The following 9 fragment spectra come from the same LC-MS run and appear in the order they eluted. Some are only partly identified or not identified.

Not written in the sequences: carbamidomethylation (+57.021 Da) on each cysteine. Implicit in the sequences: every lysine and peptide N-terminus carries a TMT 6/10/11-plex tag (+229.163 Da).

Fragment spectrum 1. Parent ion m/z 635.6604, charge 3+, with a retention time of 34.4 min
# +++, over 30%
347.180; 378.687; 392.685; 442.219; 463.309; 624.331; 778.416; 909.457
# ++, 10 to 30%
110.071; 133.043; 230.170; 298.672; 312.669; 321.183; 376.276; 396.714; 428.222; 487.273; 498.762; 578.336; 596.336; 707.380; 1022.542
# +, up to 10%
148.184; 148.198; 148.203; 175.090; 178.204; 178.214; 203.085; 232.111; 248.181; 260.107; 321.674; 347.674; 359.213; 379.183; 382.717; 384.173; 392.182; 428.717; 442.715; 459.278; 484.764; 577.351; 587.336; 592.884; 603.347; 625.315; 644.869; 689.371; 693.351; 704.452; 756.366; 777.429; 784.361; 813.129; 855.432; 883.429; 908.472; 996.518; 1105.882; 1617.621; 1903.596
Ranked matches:
1. EQHCVIMAEN[+0.9840]SK (confident, 99%)
Modified residues: deamidation on N10
Calculated mass: 1903.9538 Da
Annotated peaks: 110.071 -> H immonium; 133.043 -> C(cam) immonium; 175.090 -> internal-MA-CO; 203.085 -> internal-MA; 230.170 -> cleaved tag; 232.111 -> internal-CV-CO; 260.107 -> internal-CV; 312.669 -> b3^2+; 359.213 -> b1; 376.276 -> y1; 384.173 -> b4-NH3^2+; 392.685 -> b4^2+; 442.219 -> b5^2+; 459.278 -> a2; 463.309 -> y2; 487.273 -> b2; 498.762 -> b6^2+; 578.336 -> y3; 596.336 -> a3; 624.331 -> b3; 689.371 -> y4-H2O; 707.380 -> y4; 756.366 -> a4; 778.416 -> y5; 784.361 -> b4; 855.432 -> a5; 883.429 -> b5; 909.457 -> y6; 996.518 -> b6; 1022.542 -> y7

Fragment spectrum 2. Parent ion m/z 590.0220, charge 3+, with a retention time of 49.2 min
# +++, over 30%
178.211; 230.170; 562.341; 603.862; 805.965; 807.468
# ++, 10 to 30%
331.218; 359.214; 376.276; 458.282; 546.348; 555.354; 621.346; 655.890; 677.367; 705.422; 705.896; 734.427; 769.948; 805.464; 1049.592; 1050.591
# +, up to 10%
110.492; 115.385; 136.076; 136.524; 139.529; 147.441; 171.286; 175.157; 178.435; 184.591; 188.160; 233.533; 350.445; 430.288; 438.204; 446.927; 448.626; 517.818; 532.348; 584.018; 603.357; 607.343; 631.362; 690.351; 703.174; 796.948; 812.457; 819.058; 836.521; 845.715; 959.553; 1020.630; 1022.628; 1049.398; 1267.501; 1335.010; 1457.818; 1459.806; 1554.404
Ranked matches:
1. EVYIKN[+0.9840]GEK (confident, 99%)
Modified residues: deamidation on N6
Calculated mass: 1767.0387 Da
Annotated peaks: 136.076 -> Y immonium; 230.170 -> cleaved tag; 331.218 -> a1; 359.214 -> b1; 376.276 -> y1; 430.288 -> a2; 458.282 -> b2; 517.818 -> y5^2+; 546.348 -> b5^2+; 562.341 -> y3; 584.018 -> precursor-H2O^3+; 603.862 -> b6^2+; 621.346 -> b3; 655.890 -> y7^2+; 677.367 -> y4; 705.422 -> y8^2+; 734.427 -> b4

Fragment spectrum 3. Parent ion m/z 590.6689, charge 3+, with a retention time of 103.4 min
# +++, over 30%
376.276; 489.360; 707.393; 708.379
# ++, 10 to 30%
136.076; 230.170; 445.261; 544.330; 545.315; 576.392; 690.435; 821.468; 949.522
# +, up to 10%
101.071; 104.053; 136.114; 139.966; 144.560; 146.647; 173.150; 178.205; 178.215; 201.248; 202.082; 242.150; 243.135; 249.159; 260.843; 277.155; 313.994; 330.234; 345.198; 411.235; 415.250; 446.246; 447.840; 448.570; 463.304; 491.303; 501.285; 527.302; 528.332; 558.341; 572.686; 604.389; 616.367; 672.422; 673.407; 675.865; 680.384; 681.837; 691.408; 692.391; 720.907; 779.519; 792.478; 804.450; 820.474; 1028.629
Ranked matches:
1. NTVYLQ[+0.9840]MNSLK (likely, 75%)
2. N[+0.9840]TVYLQMNSLK (unlikely, 25%)
Same sequence; the site is what is uncertain.
Annotated peaks (top candidate): 104.053 -> M immonium; 136.076 -> Y immonium; 202.082 -> internal-NS; 230.170 -> cleaved tag; 243.135 -> internal-LQ[+0.9840]; 249.159 -> internal-YL-CO; 277.155 -> internal-YL; 376.276 -> y1; 445.261 -> b2; 489.360 -> y2; 527.302 -> b3-NH3; 544.330 -> b3; 576.392 -> y3; 672.422 -> y4-H2O; 673.407 -> y4-NH3; 690.435 -> y4; 707.393 -> b4; 792.478 -> a5; 804.450 -> y5-NH3; 820.474 -> b5; 821.468 -> y5; 949.522 -> b6

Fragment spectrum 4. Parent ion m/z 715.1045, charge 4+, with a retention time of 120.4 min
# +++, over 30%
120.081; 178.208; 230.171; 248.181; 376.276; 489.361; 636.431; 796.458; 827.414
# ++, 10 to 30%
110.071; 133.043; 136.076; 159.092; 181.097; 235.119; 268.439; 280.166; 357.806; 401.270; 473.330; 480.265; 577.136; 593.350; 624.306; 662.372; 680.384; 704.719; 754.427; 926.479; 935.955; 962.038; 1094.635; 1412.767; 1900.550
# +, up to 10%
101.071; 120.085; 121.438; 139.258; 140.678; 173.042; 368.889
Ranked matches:
1. SYLSM[+15.9949]VGSCCTSPSPTVCFLK with an M+2 precursor (probable, 90%)
Modified residues: oxidation on M5
Calculated mass: 2854.3779 Da
Annotated peaks: 120.081 -> F immonium; 133.043 -> C(cam) immonium; 136.076 -> Y immonium; 230.171 -> cleaved tag; 376.276 -> y1; 480.265 -> b2; 489.361 -> y2; 593.350 -> b3; 636.431 -> y3; 662.372 -> b4-H2O; 680.384 -> b4; 796.458 -> y4; 827.414 -> b5; 926.479 -> b6

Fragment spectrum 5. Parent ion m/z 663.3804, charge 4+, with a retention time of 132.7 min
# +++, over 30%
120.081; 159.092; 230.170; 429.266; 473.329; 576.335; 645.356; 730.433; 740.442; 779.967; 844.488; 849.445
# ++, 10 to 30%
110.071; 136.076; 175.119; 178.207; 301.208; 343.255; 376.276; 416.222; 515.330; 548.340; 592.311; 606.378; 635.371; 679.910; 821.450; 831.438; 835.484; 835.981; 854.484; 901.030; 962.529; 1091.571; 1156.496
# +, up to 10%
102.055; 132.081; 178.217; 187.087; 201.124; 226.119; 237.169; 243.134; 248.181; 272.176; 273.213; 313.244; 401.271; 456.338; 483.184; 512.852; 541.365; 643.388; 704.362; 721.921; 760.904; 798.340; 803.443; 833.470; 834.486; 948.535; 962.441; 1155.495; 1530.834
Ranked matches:
1. AQFSWIEVTFKNPQLQVR with an M+1 precursor (confident, 99%)
Modified residues: only the fixed ones
Calculated mass: 2648.4844 Da
Annotated peaks: 102.055 -> E immonium; 120.081 -> F immonium; 159.092 -> W immonium; 175.119 -> y1; 201.124 -> internal-VT; 226.119 -> internal-PQ; 230.170 -> cleaved tag; 243.134 -> internal-IE; 273.213 -> a1; 301.208 -> b1; 401.271 -> a2; 429.266 -> b2; 515.330 -> y4; 548.340 -> a3; 576.335 -> b3; 606.378 -> y8^2+; 643.388 -> y5; 645.356 -> b4-H2O; 679.910 -> y9^2+; 721.921 -> y10-NH3^2+; 730.433 -> y10^2+; 740.442 -> y6; 779.967 -> y11^2+; 821.450 -> a5; 831.438 -> b5-H2O; 835.484 -> y12-H2O^2+; 835.981 -> y12-NH3^2+; 844.488 -> y12^2+; 849.445 -> b5; 854.484 -> y7; 901.030 -> y13^2+; 962.529 -> b6; 1091.571 -> b7

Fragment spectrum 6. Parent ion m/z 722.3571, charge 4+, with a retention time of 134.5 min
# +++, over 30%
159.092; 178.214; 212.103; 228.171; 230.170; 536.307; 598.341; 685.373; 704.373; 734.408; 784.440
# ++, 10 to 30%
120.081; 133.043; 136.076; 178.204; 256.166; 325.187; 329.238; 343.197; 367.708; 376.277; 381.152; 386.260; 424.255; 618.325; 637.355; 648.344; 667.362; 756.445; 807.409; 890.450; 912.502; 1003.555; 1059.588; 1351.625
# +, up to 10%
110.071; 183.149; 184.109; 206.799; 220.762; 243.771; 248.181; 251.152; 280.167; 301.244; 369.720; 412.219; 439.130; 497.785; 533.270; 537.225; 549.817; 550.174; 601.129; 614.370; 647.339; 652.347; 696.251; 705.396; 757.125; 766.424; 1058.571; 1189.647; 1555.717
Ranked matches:
1. VGPDSVQCYDFGWSPNLPTCK with an M+1 precursor (confident, 98%)
Modified residues: only the fixed ones
Calculated mass: 2884.3930 Da
Annotated peaks: 120.081 -> F immonium; 133.043 -> C(cam) immonium; 136.076 -> Y immonium; 159.092 -> W immonium; 184.109 -> internal-PN-CO; 212.103 -> internal-PN; 230.170 -> cleaved tag; 301.244 -> a1; 325.187 -> internal-PNL; 329.238 -> b1; 367.708 -> y4^2+; 376.277 -> y1; 386.260 -> b2; 412.219 -> internal-SPNL; 439.130 -> internal-CYD; 536.307 -> y2; 598.341 -> b4; 637.355 -> y3; 667.362 -> b5-H2O; 685.373 -> b5; 734.408 -> y4; 756.445 -> a6; 766.424 -> b6-H2O; 784.440 -> b6; 912.502 -> b7

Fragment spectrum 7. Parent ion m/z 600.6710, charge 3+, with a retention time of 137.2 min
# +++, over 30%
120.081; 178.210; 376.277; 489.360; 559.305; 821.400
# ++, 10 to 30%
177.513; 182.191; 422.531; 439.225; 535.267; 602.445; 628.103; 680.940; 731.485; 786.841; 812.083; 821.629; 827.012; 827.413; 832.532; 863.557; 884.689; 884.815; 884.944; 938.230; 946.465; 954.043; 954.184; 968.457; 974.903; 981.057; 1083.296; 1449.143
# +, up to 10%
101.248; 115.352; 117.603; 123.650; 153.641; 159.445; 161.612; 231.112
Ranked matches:
1. NTNFN[+0.9840]FTELLK (probable, 85%)
Modified residues: deamidation on N5
Calculated mass: 1798.9871 Da
Annotated peaks: 120.081 -> F immonium; 376.277 -> y1; 489.360 -> y2; 559.305 -> b3; 602.445 -> y3; 731.485 -> y4; 821.400 -> b5; 832.532 -> y5

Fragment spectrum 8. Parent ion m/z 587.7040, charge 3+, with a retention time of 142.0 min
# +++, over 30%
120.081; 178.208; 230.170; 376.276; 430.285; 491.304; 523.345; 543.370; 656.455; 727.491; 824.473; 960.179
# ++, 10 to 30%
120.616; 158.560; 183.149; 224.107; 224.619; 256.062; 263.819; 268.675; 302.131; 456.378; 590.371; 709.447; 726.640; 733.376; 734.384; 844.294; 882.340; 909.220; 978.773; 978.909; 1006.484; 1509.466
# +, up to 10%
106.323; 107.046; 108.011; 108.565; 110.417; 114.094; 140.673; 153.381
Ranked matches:
1. VTLLAPLN[+0.9840]SVFK (probable, 90%)
Modified residues: deamidation on N8
Calculated mass: 1760.0854 Da
Annotated peaks: 120.081 -> F immonium; 230.170 -> cleaved tag; 376.276 -> y1; 430.285 -> b2; 523.345 -> y2; 543.370 -> b3; 656.455 -> b4; 709.447 -> y4; 727.491 -> b5; 824.473 -> y5

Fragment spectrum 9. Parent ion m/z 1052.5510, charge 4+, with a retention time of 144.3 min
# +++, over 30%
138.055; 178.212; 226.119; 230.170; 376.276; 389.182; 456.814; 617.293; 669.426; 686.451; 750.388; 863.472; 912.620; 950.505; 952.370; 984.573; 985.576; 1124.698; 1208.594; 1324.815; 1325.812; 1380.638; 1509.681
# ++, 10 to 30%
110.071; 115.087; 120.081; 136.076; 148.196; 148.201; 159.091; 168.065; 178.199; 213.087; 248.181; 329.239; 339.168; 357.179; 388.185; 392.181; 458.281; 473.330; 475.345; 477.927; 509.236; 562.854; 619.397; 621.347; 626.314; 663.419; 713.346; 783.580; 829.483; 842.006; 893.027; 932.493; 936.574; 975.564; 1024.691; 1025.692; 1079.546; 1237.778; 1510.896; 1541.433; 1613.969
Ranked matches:
1. VEYELSEEGDEPQYLDLPSTATSVSIPDLLPGRK with an M+1 precursor (confident, 98%)
Modified residues: only the fixed ones
Calculated mass: 4205.1673 Da
Annotated peaks: 136.076 -> Y immonium; 213.087 -> internal-PD; 226.119 -> internal-PQ; 230.170 -> cleaved tag; 329.239 -> b1; 357.179 -> internal-PSTA; 376.276 -> y1; 389.182 -> internal-PQY; 392.181 -> internal-YLD; 456.814 -> y6^2+; 458.281 -> b2; 562.854 -> y8^2+; 617.293 -> internal-PQYLD; 619.397 -> y9^2+; 621.347 -> b3; 669.426 -> y4-NH3; 686.451 -> y4; 750.388 -> b4; 842.006 -> y14^2+; 863.472 -> b5; 912.620 -> y6; 932.493 -> b6-H2O; 950.505 -> b6; 975.564 -> y17-H2O^2+; 984.573 -> y17^2+; 1079.546 -> b7; 1124.698 -> y8; 1208.594 -> b8; 1237.778 -> y9; 1324.815 -> y10; 1325.812 -> y10 isotope; 1380.638 -> b10; 1509.681 -> b11

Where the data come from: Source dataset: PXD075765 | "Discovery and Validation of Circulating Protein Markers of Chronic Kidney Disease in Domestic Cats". The sample was prepared from Felis catus. The study sought serum protein biomarkers for early detection of chronic kidney disease in domestic cats. Serum from cats with chronic kidney disease and healthy control cats was profiled by shotgun proteomics in two independent cohorts. Automated serum protein digestion on a liquid handler; nano RP-LC (C18, 50 cm, 180 min) on Orbitrap Fusion Lumos, positive DDA with HCD; cohort 2 used Vanquish Neo and FAIMS Pro (CV -45/-60/-75 V). The proteins had been digested by trypsin. Mass spectrometer used: Orbitrap Fusion Lumos.